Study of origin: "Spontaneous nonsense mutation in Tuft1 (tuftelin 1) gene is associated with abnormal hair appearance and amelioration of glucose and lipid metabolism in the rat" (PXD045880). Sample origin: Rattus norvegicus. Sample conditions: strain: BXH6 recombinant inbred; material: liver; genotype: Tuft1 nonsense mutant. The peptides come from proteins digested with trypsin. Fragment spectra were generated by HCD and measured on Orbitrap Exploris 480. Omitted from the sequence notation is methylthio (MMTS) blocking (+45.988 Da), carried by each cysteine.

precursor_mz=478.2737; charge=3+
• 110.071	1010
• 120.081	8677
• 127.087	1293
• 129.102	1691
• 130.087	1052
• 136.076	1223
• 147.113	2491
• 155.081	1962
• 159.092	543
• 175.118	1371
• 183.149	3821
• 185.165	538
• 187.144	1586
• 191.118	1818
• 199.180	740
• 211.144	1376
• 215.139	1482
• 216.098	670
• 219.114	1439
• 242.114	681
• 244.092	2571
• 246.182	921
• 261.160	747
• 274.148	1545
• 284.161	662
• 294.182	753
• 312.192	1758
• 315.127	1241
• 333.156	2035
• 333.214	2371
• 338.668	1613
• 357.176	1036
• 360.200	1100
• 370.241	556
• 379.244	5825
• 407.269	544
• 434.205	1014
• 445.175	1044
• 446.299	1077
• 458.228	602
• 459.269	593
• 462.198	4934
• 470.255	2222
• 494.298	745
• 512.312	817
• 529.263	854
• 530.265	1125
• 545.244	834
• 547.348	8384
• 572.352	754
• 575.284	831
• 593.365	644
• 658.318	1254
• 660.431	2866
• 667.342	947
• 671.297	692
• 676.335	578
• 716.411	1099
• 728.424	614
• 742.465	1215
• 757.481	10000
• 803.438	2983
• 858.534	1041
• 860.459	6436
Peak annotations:
147.113 y1 +K
246.182 y2 +V
333.214 y3 +S
446.299 y4 +I
547.348 y5 +T
660.431 y6 +I
757.481 y7 +P
379.244 y7^2+
858.534 y8 +T
219.114 b2 +FA
333.156 b3 +N
462.198 b4 +E
575.284 b5 +I
676.335 b6 +T
129.102 y1-H2O
130.087 y1-NH3
215.139 y4-NH3^2+
370.241 y7-H2O^2+
445.175 b4-NH3
658.318 b6-H2O
191.118 a2
434.205 a4
183.149 int. PI-CO
211.144 int. PI
216.098 int. NE-CO
244.092 int. NE
294.182 int. ITP-H2O
312.192 int. ITP
357.176 int. NEI
458.228 int. NEIT
512.312 int. PITIS
120.081 immonium F
Peptide: FANEITPITISVK
Probability correct: 0.99
Monoisotopic mass: 1431.7973 Da; Matched intensity: 66%; Source protein: Acetyl-CoA acetyltransferase, mitochondrial (Acat1, P17764); Neutral mass: 1431.799 Da; Stretches of unproven order: F1-A2